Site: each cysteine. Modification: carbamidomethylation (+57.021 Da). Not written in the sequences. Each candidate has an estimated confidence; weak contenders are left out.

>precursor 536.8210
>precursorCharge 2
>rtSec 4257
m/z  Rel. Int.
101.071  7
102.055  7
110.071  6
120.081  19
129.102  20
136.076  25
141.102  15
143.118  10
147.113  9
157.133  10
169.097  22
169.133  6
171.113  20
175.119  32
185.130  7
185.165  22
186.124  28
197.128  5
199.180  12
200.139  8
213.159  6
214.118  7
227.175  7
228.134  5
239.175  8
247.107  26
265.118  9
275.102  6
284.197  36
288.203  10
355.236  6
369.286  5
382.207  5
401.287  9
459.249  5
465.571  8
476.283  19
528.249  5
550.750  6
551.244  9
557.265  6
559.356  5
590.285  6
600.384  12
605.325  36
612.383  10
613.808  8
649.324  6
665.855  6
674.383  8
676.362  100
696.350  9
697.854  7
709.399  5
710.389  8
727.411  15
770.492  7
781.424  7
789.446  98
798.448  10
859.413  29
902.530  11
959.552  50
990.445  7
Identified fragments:
| m/z | ion |
|---|---|
| 175.119 | y1 +R |
| 476.283 | y4 +SLT |
| 605.325 | y5 +E |
| 676.362 | y6 +A |
| 789.446 | y7 +L |
| 902.530 | y8 +I |
| 959.552 | y9 +G |
| 171.113 | b2 +IG |
| 284.197 | b3 +I |
| 143.118 | a2 |
| 157.133 | int LA-CO |
| 185.130 | int LA |
| 199.180 | int IL-CO |
| 227.175 | int IL |
| 355.236 | int GILA |
| 102.055 | imm(E) |
Matches:
* IGILAESLTR (99%)
Molecular formula: C47H85N13O15
Theoretical neutral mass: 1071.6288 Da
Mass error: -1.3 ppm
Bond coverage: 7 of 9
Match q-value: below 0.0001
Measured neutral mass: 1071.627 Da
Order not shown by the fragments: S7-T9

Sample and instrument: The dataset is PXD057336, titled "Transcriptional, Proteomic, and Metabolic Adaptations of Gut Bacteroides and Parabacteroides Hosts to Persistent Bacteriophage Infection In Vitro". Proteolysis was carried out with trypsin. Mass spectrometer Orbitrap Exploris 480, fragmentation HCD.